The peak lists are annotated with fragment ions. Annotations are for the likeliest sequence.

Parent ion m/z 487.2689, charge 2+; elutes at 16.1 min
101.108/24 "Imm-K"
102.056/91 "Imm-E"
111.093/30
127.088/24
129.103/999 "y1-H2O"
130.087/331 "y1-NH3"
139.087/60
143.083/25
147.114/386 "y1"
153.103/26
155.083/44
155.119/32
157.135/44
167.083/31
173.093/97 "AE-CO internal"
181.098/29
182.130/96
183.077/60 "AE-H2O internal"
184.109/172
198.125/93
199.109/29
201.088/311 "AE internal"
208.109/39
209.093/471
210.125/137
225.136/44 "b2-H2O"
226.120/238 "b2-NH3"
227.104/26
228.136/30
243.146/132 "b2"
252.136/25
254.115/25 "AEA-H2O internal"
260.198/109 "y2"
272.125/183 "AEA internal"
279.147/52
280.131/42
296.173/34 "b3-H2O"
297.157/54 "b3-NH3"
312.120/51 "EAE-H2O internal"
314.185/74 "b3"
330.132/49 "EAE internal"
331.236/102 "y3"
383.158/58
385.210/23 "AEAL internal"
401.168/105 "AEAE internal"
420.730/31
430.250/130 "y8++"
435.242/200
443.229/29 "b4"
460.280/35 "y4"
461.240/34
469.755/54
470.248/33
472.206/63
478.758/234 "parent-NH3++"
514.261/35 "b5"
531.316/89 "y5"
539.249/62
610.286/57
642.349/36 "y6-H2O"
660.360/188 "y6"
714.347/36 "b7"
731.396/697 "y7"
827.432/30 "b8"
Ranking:
1) NKAEAEALK, probability 99%
Chemical formula: C41H72N12O15
Calculated monoisotopic mass: 972.5240 Da
Precursor mass error: -0.8 ppm
Intensity explained: 70%
Bond coverage: 8 of 8
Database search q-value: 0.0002
Protein: Bm8718 (Bm8718, A0A0J9XMP1)
Taxon: Brugia malayi

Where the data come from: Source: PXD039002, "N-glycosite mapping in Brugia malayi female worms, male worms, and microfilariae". Sample origin: Brugia malayi. Recorded for this sample: material: whole worms; time: adult male; treatment: PNGase F deglycosylation in 18O water; extract: total tryptic peptides (no enrichment). Proteins were digested with trypsin. MS/MS acquired on Q Exactive.